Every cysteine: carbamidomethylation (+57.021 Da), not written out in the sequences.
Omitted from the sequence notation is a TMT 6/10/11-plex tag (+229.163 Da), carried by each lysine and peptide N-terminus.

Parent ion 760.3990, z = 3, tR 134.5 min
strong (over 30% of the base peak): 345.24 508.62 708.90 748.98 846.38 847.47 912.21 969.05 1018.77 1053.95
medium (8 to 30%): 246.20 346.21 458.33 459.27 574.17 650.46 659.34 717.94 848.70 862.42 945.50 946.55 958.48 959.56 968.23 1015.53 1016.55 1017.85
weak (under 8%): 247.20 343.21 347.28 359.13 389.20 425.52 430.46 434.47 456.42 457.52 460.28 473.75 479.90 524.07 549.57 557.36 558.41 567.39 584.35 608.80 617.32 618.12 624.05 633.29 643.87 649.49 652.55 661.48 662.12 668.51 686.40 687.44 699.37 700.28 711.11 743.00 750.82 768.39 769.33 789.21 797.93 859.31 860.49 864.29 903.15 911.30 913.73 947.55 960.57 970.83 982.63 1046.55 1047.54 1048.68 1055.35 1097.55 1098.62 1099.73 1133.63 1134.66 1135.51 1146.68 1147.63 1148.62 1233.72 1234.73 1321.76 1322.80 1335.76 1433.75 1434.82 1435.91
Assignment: IIGADCVGMSTVCEVIVAR (very strong, 99%)
Modified residues: only the fixed ones; Elemental formula: C93[13C]4H168N25[15N]O30S3; Error: +2.9 ppm; Bonds covered: 16 of 18; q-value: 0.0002; Residues whose order the peaks leave open: G3-A4, A18-R19
Interpreted peaks:
* 246.20 = y2
* 343.21 = b1
* 345.24 = y3
* 456.42 = b2
* 458.33 = y4
* 459.27 = y4 iso1
* 557.36 = y5
* 558.41 = y5 iso1
* 574.17 = b9(2+)
* 584.35 = b4
* 617.32 = b10(2+)
* 661.48 = y12(2+)
* 686.40 = y6
* 687.44 = y6 iso1
* 699.37 = b5
* 711.11 = y13(2+)
* 846.38 = y7
* 912.21 = y17(2+)
* 945.50 = y8
* 958.48 = b7
* 968.23 = b16(2+)
* 969.05 = y18(2+)
* 1015.53 = b8
* 1017.85 = b17(2+)
* 1046.55 = y9
* 1133.63 = y10
* 1146.68 = b9
* 1233.72 = b10
* 1321.76 = y12
* 1433.75 = b12

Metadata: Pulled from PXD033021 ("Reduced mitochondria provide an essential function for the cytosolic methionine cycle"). Species: Paratrimastix pyriformis. The sample: material: cells; tmt channels: differential centrifugation subcellular fractions (LOPIT). Proteolytic enzyme: trypsin. Mass spectrometer: Orbitrap Fusion. Fragmentation method: CID. The fragment scans are low resolution (about ±0.5 m/z).